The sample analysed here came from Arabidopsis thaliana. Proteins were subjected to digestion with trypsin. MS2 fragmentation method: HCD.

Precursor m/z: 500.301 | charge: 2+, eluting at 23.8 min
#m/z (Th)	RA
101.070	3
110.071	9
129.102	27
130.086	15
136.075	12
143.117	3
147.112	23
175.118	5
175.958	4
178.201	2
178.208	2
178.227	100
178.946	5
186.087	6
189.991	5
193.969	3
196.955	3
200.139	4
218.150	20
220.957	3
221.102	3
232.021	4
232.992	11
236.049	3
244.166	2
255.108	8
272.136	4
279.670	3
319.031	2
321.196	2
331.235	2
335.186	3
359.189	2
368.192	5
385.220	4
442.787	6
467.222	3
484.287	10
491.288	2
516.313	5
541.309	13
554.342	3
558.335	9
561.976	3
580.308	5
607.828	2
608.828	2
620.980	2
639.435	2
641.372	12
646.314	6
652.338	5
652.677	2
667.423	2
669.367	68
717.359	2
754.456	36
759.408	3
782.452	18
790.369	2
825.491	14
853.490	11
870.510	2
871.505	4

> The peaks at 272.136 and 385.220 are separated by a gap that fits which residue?
The distance between the peaks is 113.084, which fits the residue mass of leucine or isoleucine (L/I), 113.084.

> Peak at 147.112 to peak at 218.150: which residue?
The interval measures 71.038 and matches alanine (A), residue mass 71.037.

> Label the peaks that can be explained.
* 101.070 = immonium Q
* 129.102 = y1-H2O
* 130.086 = y1-NH3
* 147.112 = y1
* 200.139 = y2-H2O
* 218.150 = y2
* 255.108 = b2-NH3
* 272.136 = b2
* 331.235 = y3
* 335.186 = b6^2
* 368.192 = b3-NH3
* 385.220 = b3
* 442.787 = y8^2
* 484.287 = b4
* 516.313 = y5
* 541.309 = b5
* 641.372 = a6
* 652.338 = b6-NH3
* 669.367 = b6
* 754.456 = a7
* 782.452 = b7
* 825.491 = a8
* 853.490 = b8

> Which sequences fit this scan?
DRLVGQIAK
ID confidence: 0.99
Alternatives: -

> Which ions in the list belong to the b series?
b2, b3, b4, b5, b6, b7 and b8.

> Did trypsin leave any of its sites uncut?
Yes, 1: after R2.

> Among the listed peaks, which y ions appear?
y1, y2, y3, y5 and y8.